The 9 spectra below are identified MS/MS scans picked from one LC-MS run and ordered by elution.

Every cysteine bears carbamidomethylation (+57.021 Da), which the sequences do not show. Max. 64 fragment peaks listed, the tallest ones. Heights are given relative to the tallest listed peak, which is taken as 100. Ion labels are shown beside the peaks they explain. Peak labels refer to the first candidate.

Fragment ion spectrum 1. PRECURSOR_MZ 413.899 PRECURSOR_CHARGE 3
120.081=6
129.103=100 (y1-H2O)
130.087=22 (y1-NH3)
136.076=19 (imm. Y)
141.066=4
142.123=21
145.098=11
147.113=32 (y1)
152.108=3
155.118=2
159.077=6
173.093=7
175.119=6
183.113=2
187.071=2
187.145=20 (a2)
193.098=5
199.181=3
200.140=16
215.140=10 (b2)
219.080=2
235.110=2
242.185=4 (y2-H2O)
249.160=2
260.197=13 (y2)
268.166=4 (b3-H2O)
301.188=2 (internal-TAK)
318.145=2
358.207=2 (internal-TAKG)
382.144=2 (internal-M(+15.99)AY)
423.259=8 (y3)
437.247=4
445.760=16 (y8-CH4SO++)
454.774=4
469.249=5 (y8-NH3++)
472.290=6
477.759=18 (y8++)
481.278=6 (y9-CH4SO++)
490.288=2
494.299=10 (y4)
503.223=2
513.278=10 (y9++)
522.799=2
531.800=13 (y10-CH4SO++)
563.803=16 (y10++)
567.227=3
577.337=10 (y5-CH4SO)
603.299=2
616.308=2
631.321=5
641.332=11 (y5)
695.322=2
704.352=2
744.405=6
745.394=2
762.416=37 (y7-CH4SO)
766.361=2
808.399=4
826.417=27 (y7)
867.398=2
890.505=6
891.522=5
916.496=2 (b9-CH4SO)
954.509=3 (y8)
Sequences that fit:
  ITAKGQM(+15.99)AYIK	99%
PTMs: oxidation on M7; Chemical formula: C55H94N14O16S; Explained intensity: 72%; Protein match: Adaptin ear-binding coat-associated protein 2 (NECAP2, Q9NVZ3); Order taken from the database: G5-Q6

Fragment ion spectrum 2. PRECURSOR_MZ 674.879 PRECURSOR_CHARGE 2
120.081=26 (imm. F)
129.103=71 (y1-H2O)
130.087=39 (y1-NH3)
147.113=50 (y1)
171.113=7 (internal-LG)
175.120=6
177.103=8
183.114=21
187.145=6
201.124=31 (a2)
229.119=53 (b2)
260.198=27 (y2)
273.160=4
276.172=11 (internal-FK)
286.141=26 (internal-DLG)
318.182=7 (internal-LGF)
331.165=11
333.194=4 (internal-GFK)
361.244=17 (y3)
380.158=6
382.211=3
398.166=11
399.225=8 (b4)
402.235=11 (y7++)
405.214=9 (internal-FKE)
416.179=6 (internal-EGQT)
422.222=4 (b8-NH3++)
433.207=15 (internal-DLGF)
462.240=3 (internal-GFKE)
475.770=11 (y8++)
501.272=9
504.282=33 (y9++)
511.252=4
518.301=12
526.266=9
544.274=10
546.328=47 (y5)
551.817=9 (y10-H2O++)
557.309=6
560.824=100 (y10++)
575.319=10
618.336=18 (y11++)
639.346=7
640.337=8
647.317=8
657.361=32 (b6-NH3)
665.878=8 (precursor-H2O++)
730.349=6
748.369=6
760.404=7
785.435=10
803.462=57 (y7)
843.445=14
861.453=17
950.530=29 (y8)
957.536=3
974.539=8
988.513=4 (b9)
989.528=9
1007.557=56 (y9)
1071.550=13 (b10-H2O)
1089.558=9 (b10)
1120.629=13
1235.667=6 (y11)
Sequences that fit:
  LDLGFKEGQTIK	99%
PTMs: none; Chemical formula: C61H101N15O19; Explained intensity: 77%; Order taken from the database: K6-E7, G8-Q9

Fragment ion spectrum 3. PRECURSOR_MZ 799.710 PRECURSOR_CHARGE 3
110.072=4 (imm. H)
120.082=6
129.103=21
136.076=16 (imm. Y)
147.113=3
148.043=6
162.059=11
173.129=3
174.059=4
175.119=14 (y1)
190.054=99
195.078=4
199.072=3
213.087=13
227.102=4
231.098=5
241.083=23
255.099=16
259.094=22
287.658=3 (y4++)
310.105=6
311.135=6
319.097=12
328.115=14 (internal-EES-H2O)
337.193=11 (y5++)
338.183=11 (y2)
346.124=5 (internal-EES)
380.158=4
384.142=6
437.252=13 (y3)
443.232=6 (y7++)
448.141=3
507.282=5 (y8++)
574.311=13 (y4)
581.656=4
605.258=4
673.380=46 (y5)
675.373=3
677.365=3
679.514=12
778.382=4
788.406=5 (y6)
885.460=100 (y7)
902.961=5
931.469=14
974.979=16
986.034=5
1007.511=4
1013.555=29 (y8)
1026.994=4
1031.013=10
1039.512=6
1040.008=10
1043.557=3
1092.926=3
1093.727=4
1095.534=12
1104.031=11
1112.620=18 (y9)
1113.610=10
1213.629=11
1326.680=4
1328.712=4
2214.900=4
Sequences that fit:
  MEESGYESVLCVKPDVHVYR	90%
PTMs: only the fixed ones; Chemical formula: C104H161N27O34S2; Explained intensity: 41%; Protein match: Adaptin ear-binding coat-associated protein 2 (NECAP2, Q9NVZ3); Order taken from the database: M1-C11

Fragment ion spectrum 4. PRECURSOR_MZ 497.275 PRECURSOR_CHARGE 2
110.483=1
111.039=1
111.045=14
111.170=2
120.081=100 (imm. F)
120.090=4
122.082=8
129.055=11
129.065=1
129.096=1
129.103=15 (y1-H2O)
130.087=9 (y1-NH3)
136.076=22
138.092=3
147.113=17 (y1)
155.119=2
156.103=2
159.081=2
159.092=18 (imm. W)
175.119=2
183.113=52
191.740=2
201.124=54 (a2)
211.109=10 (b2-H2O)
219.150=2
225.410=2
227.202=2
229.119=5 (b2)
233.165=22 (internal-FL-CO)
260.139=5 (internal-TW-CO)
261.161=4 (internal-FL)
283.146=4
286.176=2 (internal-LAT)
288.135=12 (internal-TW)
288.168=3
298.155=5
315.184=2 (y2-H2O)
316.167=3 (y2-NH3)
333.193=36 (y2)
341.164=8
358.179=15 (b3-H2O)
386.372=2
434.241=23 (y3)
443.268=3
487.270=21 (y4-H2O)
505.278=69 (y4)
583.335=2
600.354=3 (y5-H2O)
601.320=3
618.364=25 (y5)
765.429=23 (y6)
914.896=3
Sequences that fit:
  Q(+0.98)VFLATWK	99%
PTMs: deamidation on Q1; Chemical formula: C49H72N10O12; Explained intensity: 74%; Protein match: AP-2 complex subunit beta (AP2B1, P63010); Order taken from the database: Q1-V2

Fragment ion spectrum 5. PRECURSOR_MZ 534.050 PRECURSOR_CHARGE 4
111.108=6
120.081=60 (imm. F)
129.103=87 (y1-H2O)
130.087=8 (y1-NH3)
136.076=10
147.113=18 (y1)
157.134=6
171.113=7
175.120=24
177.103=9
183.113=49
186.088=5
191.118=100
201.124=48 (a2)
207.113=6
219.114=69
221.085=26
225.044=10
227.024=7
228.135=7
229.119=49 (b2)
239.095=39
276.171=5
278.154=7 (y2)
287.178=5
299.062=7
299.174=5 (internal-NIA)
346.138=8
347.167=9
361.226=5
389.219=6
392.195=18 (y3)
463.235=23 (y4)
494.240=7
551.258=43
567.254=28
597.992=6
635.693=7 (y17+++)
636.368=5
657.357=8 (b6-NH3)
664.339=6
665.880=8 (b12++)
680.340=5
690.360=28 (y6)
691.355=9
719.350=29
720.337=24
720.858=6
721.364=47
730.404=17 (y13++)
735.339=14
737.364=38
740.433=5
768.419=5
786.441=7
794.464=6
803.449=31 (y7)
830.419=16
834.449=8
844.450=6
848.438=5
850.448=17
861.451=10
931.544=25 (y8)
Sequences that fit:
  LDLGFKEGQTIKLNIANMK	99%
PTMs: none; Chemical formula: C95H161N25O28S; Explained intensity: 37%; Protein match: Adaptin ear-binding coat-associated protein 2 (NECAP2, Q9NVZ3); Order taken from the database: L1-D2, L3-K6, E7-I11, N14-I15

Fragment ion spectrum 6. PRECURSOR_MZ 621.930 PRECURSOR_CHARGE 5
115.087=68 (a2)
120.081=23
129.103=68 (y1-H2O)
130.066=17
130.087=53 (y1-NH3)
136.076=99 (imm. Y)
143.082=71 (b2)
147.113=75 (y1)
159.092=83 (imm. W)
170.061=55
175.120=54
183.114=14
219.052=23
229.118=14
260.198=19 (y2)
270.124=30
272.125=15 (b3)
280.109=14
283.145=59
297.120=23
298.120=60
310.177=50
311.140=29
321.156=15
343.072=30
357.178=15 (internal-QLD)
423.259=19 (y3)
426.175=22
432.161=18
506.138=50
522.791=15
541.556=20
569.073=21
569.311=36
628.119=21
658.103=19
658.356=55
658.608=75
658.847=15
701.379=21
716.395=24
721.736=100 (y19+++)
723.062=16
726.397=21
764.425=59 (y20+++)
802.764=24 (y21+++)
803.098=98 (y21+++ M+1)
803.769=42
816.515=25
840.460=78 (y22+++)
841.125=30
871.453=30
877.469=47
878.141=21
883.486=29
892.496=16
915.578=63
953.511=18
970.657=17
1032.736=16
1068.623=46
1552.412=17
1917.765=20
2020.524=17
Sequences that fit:
  AAEWQLDQPSWSGRLRITAKGQMAYIK selected as M+1	90%
PTMs: none; Chemical formula: C139H218N40O39S; Explained intensity: 40%; Protein match: Adaptin ear-binding coat-associated protein 2 (NECAP2, Q9NVZ3); Order taken from the database: W4-Q5, P9-A24

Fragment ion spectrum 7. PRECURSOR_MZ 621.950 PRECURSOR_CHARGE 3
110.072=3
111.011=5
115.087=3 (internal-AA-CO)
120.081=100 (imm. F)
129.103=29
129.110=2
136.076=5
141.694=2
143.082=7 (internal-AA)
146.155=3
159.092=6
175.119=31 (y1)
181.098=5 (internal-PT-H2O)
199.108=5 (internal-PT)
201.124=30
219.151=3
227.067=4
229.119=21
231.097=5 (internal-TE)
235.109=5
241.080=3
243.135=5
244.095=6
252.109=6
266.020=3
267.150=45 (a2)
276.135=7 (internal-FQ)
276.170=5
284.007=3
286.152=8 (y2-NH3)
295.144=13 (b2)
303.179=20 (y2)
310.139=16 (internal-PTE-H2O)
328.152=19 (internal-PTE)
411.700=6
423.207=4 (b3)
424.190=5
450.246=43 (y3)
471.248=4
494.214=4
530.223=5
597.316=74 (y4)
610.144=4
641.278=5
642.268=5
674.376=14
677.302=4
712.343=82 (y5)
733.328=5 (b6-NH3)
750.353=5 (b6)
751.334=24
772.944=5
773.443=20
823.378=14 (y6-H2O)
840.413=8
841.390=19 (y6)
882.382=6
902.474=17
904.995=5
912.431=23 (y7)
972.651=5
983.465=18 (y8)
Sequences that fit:
  FFQPTEMAAQ(+0.98)DFFQR	99%
PTMs: deamidation on Q10; Chemical formula: C86H118N20O25S; Explained intensity: 66%; Protein match: AP-2 complex subunit alpha-1 (AP2A1, O95782); Order taken from the database: P4-E6

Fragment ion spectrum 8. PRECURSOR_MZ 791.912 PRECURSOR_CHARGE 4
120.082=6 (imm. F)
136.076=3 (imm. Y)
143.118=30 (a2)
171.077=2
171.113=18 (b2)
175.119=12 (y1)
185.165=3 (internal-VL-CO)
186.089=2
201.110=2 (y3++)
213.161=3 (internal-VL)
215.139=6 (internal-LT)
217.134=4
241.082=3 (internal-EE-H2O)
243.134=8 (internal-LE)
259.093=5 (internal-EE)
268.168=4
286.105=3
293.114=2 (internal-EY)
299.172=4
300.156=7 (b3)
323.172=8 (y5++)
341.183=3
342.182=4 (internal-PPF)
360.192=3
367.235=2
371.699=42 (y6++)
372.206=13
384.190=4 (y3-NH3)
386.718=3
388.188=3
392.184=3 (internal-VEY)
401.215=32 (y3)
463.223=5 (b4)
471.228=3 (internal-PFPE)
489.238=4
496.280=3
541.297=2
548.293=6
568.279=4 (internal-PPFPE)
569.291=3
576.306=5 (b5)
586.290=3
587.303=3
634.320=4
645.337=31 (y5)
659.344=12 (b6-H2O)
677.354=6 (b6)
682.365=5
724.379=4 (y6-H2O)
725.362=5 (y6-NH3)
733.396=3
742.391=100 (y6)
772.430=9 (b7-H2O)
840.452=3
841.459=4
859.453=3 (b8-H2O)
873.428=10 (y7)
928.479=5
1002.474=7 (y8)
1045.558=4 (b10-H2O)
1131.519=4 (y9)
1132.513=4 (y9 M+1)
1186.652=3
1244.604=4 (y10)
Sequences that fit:
  AVEYLTLSSVASTDVLATVLEEMPPFPER	99%
PTMs: none; Chemical formula: C142H226N32O47S; Explained intensity: 81%; Protein match: AP-2 complex subunit alpha-1 (AP2A1, O95782); Order taken from the database: A1-V2, L7-V19, P25-F26, P27-E28

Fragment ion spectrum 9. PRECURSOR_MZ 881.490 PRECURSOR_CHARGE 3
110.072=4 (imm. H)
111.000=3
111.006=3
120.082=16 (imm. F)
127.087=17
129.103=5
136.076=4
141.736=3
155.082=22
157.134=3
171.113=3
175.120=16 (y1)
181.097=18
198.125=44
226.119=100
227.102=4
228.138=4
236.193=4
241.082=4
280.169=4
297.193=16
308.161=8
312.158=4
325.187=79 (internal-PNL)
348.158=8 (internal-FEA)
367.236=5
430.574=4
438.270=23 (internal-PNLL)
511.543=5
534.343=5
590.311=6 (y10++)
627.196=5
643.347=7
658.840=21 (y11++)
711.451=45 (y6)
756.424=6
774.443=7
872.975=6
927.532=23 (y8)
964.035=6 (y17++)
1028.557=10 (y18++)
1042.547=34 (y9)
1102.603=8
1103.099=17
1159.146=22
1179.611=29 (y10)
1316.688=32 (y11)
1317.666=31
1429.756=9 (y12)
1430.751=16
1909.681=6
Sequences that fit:
  (+42.01)-NAVLFEAISLIIHHDSEPNLLVR	90%
PTMs: acetylation on the N-terminus; Chemical formula: C120H192N32O35; Explained intensity: 46%; Protein match: AP-2 complex subunit alpha-2 (AP2A2, O94973); Order taken from the database: N1-F5, A7-I11, S16-E17, P18-V22

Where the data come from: Sample source (organism): Homo sapiens. Peptides were produced with trypsin as the protease. Fragmentation was carried out by HCD.